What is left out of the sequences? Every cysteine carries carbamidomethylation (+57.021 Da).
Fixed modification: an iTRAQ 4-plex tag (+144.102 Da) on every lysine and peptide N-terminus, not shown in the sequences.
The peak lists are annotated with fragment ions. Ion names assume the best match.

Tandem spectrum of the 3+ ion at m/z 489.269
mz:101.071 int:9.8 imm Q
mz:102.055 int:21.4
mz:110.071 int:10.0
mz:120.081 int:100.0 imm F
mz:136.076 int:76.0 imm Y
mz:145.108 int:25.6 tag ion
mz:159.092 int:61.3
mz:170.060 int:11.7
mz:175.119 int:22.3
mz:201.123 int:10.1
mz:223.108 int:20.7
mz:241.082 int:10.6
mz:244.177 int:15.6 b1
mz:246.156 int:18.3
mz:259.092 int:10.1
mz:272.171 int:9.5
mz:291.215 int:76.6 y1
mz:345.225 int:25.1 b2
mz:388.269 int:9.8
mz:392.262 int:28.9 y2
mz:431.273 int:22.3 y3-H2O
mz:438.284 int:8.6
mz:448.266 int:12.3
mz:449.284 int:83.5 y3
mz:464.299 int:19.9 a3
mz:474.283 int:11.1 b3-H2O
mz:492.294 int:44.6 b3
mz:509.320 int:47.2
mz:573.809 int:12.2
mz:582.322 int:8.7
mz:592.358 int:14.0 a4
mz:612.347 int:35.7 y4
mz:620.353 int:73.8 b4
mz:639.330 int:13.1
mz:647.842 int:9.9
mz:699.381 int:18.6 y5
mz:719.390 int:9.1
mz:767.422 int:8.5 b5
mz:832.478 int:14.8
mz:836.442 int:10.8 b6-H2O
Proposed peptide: VTFQFSYGTK (confident)
Modifications: only the fixed ones
Molecular formula: C64[13C]6H104N14[15N]2O18
Theoretical neutral mass: 1464.7857 Da
Matched intensity: 67%
Precursor neutral mass: 1464.785 Da
Order not fixed by the main ion series: none

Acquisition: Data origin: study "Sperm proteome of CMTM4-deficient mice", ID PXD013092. Sampled organism(s): Mus musculus. Sample conditions: material: sperm; itraq mix: Cmtm4 knockout and wild type. Digestion of the proteins employed trypsin. Data were collected on Q Exactive.